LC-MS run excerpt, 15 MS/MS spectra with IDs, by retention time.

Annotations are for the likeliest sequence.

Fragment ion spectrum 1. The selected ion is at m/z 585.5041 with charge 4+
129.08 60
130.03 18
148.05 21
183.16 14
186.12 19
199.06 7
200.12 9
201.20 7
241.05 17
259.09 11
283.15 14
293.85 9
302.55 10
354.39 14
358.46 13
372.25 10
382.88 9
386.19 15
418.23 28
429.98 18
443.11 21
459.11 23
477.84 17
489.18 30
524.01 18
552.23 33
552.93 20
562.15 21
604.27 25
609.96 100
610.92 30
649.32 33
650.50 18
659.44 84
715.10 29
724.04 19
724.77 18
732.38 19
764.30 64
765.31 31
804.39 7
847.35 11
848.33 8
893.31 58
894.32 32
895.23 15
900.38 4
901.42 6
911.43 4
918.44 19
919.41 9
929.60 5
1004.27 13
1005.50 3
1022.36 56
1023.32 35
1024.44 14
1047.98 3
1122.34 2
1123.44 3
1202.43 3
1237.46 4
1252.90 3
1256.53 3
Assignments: 148.05 is y1 +E, 418.23 is y4 +KAA, 489.18 is y5 +A, 604.27 is y6 +D, 302.55 is y6++, 732.38 is y8 +GA, 847.35 is y9 +D, 918.44 is y10 +A, 524.01 is y11++ +K, 552.23 is y12++ +G, 609.96 is y13++ +D, 659.44 is y14++ +V, 724.04 is y15++ +E, 186.12 is b2 +KG, 459.11 is b5 +TGD, 562.15 is b6 +C, 649.32 is b7 +S, 764.30 is b8 +D, 382.88 is b8++, 893.31 is b9 +E, 1022.36 is b10 +E, 804.39 is b16++, 900.38 is y10-H2O, 901.42 is y10-NH3, 1004.27 is b10-H2O, 259.09 is a3, 650.50 is b7 M+1, 765.31 is b8 M+1, 894.32 is b9 M+1, 919.41 is y10 M+1, 1023.32 is b10 M+1
Possible identities:
1. KGTGDCSDEEVDGKADGADAKAAE (99%)

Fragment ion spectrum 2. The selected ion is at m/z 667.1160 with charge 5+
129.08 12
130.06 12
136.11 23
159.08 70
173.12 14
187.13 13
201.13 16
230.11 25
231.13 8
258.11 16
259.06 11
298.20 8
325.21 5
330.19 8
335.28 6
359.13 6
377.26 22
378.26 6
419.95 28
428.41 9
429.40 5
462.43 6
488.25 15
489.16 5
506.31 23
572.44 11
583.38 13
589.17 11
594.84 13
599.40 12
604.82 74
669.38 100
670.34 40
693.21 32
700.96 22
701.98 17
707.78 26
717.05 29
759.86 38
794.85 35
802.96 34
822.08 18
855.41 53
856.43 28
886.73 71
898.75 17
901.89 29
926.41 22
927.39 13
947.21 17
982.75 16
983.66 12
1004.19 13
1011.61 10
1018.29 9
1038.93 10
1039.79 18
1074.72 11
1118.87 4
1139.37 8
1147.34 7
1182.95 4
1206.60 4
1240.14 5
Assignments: 377.26 is y3 +TEK, 506.31 is y4 +E, 669.38 is y5 +Y, 335.28 is y5++, 855.41 is y6 +W, 428.41 is y6++, 926.41 is y7 +A, 173.12 is b4++, 462.43 is b8++, 1206.60 is b11 +PAD, 589.17 is b16+++, 947.21 is b17++ +Q, 1038.93 is b19++ +IA, 693.21 is b19+++, 1074.72 is b20++ +A, 717.05 is b20+++, 1139.37 is b21++ +E, 759.86 is b21+++, 802.96 is b22+++ +E, 129.08 is y1-H2O, 258.11 is y2-H2O, 488.25 is y4-H2O, 136.11 is immonium Y, 378.26 is y3 M+1, 489.16 is y4-H2O M+1, 670.34 is y5 M+1, 856.43 is y6 M+1, 927.39 is y7 M+1
Possible identities:
1. TGEGHRREPADAKTEEQIAAEEAWYETEK (99%)

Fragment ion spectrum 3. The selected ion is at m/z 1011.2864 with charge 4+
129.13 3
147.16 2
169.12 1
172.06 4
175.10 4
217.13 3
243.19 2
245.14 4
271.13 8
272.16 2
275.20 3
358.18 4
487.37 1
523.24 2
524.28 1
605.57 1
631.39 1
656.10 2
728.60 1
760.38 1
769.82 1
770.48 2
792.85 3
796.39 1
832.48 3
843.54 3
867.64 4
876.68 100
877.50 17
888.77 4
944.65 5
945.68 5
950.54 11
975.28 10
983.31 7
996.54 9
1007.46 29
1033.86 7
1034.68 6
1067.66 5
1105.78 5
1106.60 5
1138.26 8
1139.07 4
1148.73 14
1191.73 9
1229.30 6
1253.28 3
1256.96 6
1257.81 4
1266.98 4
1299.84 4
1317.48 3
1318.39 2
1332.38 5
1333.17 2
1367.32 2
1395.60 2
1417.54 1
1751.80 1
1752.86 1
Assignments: 147.16 is y1 +K, 275.20 is y2 +K, 631.39 is y5 +LNE, 760.38 is y6 +E, 944.65 is y8 +LA, 1317.48 is y23++, 1105.78 is y30+++, 1148.73 is y31+++ +K, 1229.30 is y33+++ +LE, 1266.98 is y34+++ +L, 245.14 is b2 +LM, 358.18 is b3 +L, 843.54 is b7, 129.13 is y1-H2O, 217.13 is a2, 996.54 is y27+++ or y17++, 1191.73 is y10-H2O or y32+++
Possible identities:
1. LMLLEKDVNPGAKEETPGQRPVVTETHQLAELNEKK (98%)

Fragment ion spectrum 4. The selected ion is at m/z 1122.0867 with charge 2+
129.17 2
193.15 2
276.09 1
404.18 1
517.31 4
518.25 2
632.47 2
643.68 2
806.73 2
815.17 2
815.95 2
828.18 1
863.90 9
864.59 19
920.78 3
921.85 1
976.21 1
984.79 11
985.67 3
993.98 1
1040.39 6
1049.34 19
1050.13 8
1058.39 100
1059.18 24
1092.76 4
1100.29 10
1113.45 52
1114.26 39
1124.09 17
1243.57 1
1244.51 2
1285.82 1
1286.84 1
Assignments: 276.09 is y2 +EK, 404.18 is y3 +K, 517.31 is y4 +I, 1243.57 is b11, 863.90 is b15++, 920.78 is b16++ +I, 984.79 is b17++ +K, 1049.34 is b18++ +E, 1113.45 is precursor-H2O++, 518.25 is y4 M+1
Possible identities:
1. GYSFTTTAEREIVRDIKEK (90%)

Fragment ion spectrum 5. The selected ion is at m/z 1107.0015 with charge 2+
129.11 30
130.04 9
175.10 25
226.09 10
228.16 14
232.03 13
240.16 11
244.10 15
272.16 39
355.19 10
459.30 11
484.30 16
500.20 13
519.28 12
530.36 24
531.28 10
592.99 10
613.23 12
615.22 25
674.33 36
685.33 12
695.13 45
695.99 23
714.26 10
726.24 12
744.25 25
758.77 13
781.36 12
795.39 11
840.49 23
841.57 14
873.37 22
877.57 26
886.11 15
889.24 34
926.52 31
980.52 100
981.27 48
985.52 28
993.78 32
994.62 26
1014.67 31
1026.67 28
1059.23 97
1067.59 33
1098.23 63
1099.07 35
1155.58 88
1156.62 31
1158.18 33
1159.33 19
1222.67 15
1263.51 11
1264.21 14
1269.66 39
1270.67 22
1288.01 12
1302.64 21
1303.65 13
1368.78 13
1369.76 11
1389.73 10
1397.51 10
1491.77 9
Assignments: 175.10 is y1 +R, 232.03 is y2 +G, 459.30 is y4 +NI, 530.36 is y5 +A, 877.57 is y8 +PHI, 1067.59 is y10 +CS, 1269.66 is y12 +SD, 1368.78 is y13 +V, 685.33 is y13++, 500.20 is b4, 615.22 is b5 +D, 744.25 is b6 +E, 226.09 is b2-NH3, 355.19 is b3-NH3, 726.24 is b6-H2O, 1098.23 is precursor-H2O++, 531.28 is y5 M+1, 1270.67 is y12 M+1, 1369.76 is y13 M+1
Possible identities:
1. [-17.0265]-QMEKDETVSDCSPHIANIGR (99%)

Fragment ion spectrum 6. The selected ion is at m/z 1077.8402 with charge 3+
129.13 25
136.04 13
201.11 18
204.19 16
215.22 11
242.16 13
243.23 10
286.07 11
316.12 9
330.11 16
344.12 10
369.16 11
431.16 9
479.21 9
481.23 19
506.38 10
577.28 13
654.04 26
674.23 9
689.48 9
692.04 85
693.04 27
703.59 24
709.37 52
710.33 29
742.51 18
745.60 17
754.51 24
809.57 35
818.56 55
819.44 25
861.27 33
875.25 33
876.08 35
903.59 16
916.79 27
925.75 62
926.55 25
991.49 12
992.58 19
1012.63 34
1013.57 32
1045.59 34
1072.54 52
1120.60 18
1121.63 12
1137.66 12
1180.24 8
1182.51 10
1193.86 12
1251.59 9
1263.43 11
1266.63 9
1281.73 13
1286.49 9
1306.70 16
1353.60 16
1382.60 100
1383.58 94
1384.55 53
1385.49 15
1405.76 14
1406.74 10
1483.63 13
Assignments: 204.19 is y2 +GK, 481.23 is y5 +GGY, 709.37 is y7 +PM, 1182.51 is y11, 1382.60 is y13 +PC, 692.04 is y13++, 1483.63 is y14 +T, 742.51 is y14++, 242.16 is b2 +IK, 991.49 is b8, 1120.60 is b9 +E, 1306.70 is b11 +GE, 654.04 is b11++, 1405.76 is b12 +V, 703.59 is b12++, 818.56 is b14++ +TE, 875.25 is b15++ +L, 925.75 is b16++ +T, 129.13 is y1-H2O, 809.57 is b14-H2O++, 136.04 is immonium Y, 710.33 is y7 M+1, 1121.63 is b9 M+1, 1383.58 is y13 M+1, 1406.74 is b12 M+1
Possible identities:
1. IKETKEVYEGEVTELTPCETENPMGGYGK (90%)

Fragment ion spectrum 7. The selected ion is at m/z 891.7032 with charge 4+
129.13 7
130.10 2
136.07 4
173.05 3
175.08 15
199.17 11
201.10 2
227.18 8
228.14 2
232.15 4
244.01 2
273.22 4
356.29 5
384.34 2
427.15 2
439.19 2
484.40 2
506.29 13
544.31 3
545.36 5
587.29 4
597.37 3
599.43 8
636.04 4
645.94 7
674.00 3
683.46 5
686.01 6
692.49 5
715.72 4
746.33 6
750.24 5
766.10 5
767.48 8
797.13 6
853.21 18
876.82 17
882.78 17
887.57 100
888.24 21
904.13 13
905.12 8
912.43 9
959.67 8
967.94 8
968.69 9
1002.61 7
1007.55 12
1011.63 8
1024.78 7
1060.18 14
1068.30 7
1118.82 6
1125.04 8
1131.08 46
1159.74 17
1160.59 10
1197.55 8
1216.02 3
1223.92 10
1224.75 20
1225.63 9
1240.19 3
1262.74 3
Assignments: 175.08 is y1 +R, 545.36 is y4 +TLR, 273.22 is y4++, 904.13 is y15++, 967.94 is y16++ +K, 1024.78 is y17++ +L, 1068.30 is y18++ +S, 1118.82 is y19++ +T, 506.29 is b4, 912.43 is b8, 1011.63 is b9 +V, 1197.55 is b11 +EG, 599.43 is b11++, 767.48 is b21+++, 1007.55 is b27+++, 887.57 is precursor-H2O++++, 136.07 is immonium Y
Possible identities:
1. [+42.0106]-SYGRPPPDVEGMTSLKVDNLTYRTSPDTLRR (99%)

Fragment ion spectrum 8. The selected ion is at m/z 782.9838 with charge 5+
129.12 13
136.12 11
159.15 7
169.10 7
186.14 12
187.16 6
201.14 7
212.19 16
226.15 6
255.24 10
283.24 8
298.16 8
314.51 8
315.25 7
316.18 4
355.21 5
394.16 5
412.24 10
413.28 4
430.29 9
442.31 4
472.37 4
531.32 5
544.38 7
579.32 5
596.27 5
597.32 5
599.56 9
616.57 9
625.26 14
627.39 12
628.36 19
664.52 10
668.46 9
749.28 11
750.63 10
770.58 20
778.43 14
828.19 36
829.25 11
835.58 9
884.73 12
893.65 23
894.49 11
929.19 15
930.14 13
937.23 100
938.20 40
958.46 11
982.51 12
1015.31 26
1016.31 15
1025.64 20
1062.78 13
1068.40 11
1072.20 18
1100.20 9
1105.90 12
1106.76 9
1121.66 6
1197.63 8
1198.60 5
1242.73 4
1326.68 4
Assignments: 544.38 is y4, 1197.63 is y10, 599.56 is y10++, 1326.68 is y11 +E, 770.58 is y13++ +NV, 828.19 is y14++ +D, 893.65 is y15++ +M, 937.23 is y16++ +S, 1015.31 is y18++ +GV, 1072.20 is y19++ +N, 1121.66 is y20++ +V, 982.51 is y26+++, 1105.90 is y29+++ +LQE, 212.19 is b3 +GGP, 283.24 is b4 +A, 412.24 is b5 +E, 597.32 is b7 +GQ, 835.58 is b16++, 129.12 is y1-H2O, 394.16 is b5-H2O, 579.32 is b7-H2O, 255.24 is a4, 1198.60 is y10 M+1
Possible identities:
1. GGPAEGQLQENDRVAM[+15.9949]VNGVSMDNVEHAFAVQQLRK (90%)

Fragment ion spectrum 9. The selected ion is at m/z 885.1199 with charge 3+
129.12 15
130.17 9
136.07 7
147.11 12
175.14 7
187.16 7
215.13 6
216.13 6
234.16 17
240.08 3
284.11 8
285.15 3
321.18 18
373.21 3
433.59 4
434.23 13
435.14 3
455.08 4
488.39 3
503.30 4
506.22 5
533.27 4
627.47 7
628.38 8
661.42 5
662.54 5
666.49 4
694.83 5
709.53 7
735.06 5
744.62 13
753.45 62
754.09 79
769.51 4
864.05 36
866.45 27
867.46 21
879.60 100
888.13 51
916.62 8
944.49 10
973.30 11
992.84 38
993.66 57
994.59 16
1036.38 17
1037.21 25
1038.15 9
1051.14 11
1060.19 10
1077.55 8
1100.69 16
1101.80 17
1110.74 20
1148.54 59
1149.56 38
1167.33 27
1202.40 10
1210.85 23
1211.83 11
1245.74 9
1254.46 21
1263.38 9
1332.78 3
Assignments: 147.11 is y1 +K, 234.16 is y2 +S, 321.18 is y3 +S, 434.23 is y4 +L, 753.45 is y14++, 1148.54 is b10, 888.13 is b15++, 916.62 is b16++ +G, 973.30 is b17++ +I, 1060.19 is b19++ +SS, 1110.74 is b20++ +T, 1167.33 is b21++ +L, 1210.85 is b22++ +S, 1254.46 is b23++ +S, 129.12 is y1-H2O, 216.13 is y2-H2O, 744.62 is y14-H2O++, 503.30 is b5-H2O, 1051.14 is b19-H2O++, 1101.80 is b20-H2O++, 435.14 is y4 M+1, 1149.56 is b10 M+1
Possible identities:
1. NASTFLERNDLRIEDGISSTLSSK (90%)

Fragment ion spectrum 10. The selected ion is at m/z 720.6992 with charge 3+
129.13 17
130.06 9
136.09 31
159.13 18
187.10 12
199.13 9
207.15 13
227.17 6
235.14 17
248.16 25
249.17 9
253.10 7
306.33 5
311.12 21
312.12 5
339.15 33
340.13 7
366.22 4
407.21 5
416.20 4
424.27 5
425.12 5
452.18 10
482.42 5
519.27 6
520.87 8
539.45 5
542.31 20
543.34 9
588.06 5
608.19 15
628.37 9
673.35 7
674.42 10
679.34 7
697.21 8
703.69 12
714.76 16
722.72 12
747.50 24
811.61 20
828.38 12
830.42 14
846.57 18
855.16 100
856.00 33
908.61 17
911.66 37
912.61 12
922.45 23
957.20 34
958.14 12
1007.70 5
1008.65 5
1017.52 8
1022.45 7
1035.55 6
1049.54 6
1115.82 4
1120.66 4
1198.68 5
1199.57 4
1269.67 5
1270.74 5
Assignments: 248.16 is y2 +TK, 519.27 is y4 +RD, 1035.55 is y8, 1198.68 is y9 +Y, 1269.67 is y10 +A, 703.69 is y11++ +H, 747.50 is y12++ +S, 811.61 is y13++ +Q, 855.16 is y14++ +S, 911.66 is y15++ +L, 608.19 is y15+++, 339.15 is b3 +[-17.0265]-QNL, 452.18 is b4 +L, 539.45 is b5 +S, 957.20 is b16++, 1007.70 is b17++ +T, 129.13 is y1-H2O, 1017.52 is y8-H2O, 311.12 is a3, 714.76 is precursor-H2O+++, 136.09 is immonium Y
Possible identities:
1. [-17.0265]-QNLLSQSHAYQQFLRDTK (99%)

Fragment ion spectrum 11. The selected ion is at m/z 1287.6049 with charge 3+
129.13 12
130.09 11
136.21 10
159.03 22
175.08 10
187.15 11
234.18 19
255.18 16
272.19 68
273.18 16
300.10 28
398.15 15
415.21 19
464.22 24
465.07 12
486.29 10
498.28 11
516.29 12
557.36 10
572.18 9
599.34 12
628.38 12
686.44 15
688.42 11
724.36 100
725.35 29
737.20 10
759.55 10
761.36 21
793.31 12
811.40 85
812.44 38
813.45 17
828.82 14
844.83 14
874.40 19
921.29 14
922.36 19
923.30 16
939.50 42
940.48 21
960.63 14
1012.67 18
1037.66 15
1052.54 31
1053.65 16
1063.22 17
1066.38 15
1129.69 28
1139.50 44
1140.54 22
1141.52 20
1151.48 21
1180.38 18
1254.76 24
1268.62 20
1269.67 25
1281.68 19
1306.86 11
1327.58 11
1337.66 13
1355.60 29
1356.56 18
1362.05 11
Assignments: 234.18 is y2 +SK, 464.22 is y4 +TE, 724.36 is y6 +PY, 811.40 is y7 +S, 939.50 is y8 +Q, 1052.54 is y9 +L, 1139.50 is y10 +S, 1268.62 is y11 +E, 1355.60 is y12 +S, 1254.76 is y23++, 300.10 is b2 +WI, 415.21 is b3 +D, 516.29 is b4 +T, 761.36 is b7 +TSG, 874.40 is b8 +I, 1151.48 is b10 +YN, 1180.38 is b22++, 129.13 is y1-H2O, 1337.66 is y12-H2O, 498.28 is b4-H2O, 599.34 is b5-H2O, 1012.67 is b19-H2O++, 1063.22 is b20-H2O++, 272.19 is a2, 1281.68 is precursor-H2O+++, 136.21 is immonium Y, 159.03 is immonium W, 725.35 is y6 M+1, 812.44 is y7 M+1, 940.48 is y8 M+1, 1053.65 is y9 M+1, 1140.54 is y10 M+1, 1356.56 is y12 M+1
Possible identities:
1. WIDTTSGIYNSDKSSSLSVTTDFSESLQSPYTESK (99%)

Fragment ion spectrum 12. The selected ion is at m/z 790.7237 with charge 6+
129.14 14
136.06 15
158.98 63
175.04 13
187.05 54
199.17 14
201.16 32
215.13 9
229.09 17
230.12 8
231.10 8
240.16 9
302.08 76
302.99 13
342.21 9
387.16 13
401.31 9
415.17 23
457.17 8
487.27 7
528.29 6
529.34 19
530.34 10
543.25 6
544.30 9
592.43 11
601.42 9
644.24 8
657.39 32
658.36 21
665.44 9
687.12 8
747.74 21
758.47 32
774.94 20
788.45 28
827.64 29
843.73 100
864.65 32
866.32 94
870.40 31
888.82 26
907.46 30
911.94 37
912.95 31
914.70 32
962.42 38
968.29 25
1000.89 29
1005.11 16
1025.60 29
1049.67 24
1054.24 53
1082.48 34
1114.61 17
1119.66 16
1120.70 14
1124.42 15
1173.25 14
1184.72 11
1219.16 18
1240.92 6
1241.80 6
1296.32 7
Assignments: 175.04 is y1 +R, 401.31 is y3 +LL, 201.16 is y3++, 529.34 is y4 +Q, 657.39 is y5 +Q, 758.47 is y6 +T, 1114.61 is y9 +ENL, 1119.66 is y18++, 1240.92 is y20++ +LE, 827.64 is y20+++, 870.40 is y21+++ +Q, 1173.25 is y28+++, 187.05 is b2 +DA, 302.08 is b3 +D, 415.17 is b4 +L, 528.29 is b5 +L, 864.65 is b15++, 158.98 is a2, 387.16 is a4
Possible identities:
1. DADLLDVESKHFEDLEFQQLEHESRLDEEKENLTQQLLR (90%)

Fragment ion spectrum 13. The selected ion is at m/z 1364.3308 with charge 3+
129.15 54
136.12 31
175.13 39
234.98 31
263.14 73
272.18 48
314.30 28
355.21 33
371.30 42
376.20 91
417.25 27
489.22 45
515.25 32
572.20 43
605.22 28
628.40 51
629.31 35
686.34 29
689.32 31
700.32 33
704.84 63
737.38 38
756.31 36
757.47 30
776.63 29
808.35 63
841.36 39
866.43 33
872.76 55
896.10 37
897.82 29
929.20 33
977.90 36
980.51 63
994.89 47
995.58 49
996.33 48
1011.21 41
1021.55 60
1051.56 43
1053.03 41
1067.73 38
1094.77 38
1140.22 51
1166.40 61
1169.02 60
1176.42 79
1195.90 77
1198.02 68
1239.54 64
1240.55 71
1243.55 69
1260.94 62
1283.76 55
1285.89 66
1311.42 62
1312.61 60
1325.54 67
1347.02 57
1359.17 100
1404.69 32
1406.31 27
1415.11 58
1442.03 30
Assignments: 175.13 is y1 +R, 272.18 is y2 +P, 371.30 is y3 +V, 628.40 is y5 +EK, 605.22 is y10++, 1239.54 is y35+++, 263.14 is b2 +DF, 376.20 is b3 +I, 489.22 is b4 +I, 1406.31 is b27++, 1442.03 is b28++ +A, 234.98 is a2, 136.12 is immonium Y
Possible identities:
1. DFIIQTGDPTGTGRGGESIFGQLYGDQASFFEAEKVPR (90%)

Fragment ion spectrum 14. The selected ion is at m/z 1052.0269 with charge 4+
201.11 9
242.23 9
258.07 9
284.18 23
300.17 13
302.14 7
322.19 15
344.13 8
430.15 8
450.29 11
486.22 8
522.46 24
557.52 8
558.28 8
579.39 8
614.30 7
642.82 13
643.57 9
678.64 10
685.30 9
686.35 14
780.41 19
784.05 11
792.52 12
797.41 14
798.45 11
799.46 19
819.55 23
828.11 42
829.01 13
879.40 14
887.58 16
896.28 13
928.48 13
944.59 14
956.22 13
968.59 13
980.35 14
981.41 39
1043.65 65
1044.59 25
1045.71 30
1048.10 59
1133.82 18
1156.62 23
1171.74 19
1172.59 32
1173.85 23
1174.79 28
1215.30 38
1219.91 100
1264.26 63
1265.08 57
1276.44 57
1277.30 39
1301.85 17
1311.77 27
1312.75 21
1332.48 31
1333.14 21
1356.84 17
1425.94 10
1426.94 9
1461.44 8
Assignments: 322.19 is y2 +FR, 450.29 is y3 +K, 1133.82 is y19++, 1219.91 is y21++ +GD, 1276.44 is y22++ +L, 1311.77 is y23++ +A, 1425.94 is y25++ +NN, 1461.44 is y26++ +A, 201.11 is b2 +EA, 486.22 is b4 +RE, 686.35 is b6 +SL, 344.13 is b6++, 799.46 is b7 +L, 928.48 is b8 +E, 1043.65 is b9 +D, 522.46 is b9++, 1156.62 is b10 +I, 678.64 is b12++ +QA, 792.52 is b14++ +NN, 828.11 is b15++ +A, 1044.59 is b9 M+1
Possible identities:
1. EARESLLEDIQANNALGDEVEAIVKDVCKPNEFDKFR (90%)

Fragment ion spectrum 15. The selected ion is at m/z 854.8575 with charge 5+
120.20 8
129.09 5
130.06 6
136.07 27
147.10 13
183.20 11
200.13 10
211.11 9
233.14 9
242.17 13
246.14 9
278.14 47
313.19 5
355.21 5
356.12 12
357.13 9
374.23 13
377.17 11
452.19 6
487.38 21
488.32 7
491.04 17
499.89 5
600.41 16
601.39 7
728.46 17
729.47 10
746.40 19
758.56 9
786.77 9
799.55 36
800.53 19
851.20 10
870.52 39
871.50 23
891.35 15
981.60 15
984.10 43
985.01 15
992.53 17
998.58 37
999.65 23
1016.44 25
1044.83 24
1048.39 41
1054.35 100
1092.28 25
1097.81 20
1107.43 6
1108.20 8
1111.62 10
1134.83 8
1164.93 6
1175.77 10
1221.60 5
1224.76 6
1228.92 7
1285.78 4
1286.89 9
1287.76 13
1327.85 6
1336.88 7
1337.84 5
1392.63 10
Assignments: 147.10 is y1 +K, 246.14 is y2 +V, 374.23 is y3 +Q, 487.38 is y4 +L, 600.41 is y5 +L, 728.46 is y6 +Q, 799.55 is y7 +A, 870.52 is y8 +A, 998.58 is y9 +Q, 499.89 is y9++, 1111.62 is y10 +I, 1224.76 is y11 +L, 278.14 is b2 +YN, 377.17 is b3 +V, 984.10 is b25+++, 1054.35 is b27+++ +PL, 129.09 is y1-H2O, 130.06 is y1-NH3, 981.60 is y9-NH3, 136.07 is immonium Y, 488.32 is y4 M+1, 601.39 is y5 M+1, 729.47 is y6 M+1, 800.53 is y7 M+1, 871.50 is y8 M+1, 999.65 is y9 M+1
Possible identities:
1. YNVSQLEEWLRDKNLMNSGAKETLEPLIQAAQLLQVK (90%)

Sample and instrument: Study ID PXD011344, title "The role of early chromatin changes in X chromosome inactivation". The material is from Mus musculus. Recorded for this sample: strain: TX1072 female embryonic stem cell line or derived clone; material: embryonic stem cell nuclear extract; extract: anti-FLAG immunoprecipitation, on-bead digest. Protease for the digest: trypsin. MS2 spectra: HCD, acquired on Orbitrap Fusion. Fragment m/z values are accurate only to about 0.5.